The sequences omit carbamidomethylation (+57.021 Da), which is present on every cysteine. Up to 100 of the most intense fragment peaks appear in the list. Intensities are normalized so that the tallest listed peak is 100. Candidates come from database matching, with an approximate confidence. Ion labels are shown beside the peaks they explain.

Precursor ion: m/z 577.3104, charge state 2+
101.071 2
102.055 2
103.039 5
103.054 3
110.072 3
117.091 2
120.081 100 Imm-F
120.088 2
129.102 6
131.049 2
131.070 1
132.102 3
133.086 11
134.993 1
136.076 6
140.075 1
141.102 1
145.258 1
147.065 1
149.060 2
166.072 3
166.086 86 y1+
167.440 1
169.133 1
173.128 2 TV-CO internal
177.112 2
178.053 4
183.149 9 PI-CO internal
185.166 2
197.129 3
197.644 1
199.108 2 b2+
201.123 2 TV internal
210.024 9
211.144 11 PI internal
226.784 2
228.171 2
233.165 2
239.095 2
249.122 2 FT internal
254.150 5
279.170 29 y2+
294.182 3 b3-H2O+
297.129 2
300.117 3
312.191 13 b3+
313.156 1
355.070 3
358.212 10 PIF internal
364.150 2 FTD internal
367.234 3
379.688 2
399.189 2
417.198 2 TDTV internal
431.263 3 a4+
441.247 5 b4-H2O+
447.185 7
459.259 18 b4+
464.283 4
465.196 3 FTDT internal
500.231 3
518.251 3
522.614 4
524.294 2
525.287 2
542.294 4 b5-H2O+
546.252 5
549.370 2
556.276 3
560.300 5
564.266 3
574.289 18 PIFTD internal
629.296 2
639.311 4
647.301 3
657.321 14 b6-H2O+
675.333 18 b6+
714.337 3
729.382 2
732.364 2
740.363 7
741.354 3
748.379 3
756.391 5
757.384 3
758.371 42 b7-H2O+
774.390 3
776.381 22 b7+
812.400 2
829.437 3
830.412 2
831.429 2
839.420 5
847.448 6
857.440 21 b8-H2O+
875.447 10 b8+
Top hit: TPIFTDTVIF (firm)
Theoretical neutral mass: 1152.6067 Da; Intensity explained: 68%; Bond coverage: 7 of 9; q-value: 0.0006; Source protein: Protein-arginine deiminase type-2 (PADI2, Q9Y2J8); Taxon: Homo sapiens; Observed mass: 1152.606 Da; Residues the ladder does not order: T1-P2, T5-D6

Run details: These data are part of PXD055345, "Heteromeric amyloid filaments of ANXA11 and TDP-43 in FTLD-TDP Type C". The sample material stems from Homo sapiens. Enzyme used for proteolysis: chymotrypsin. Measured on Q Exactive Plus (HCD).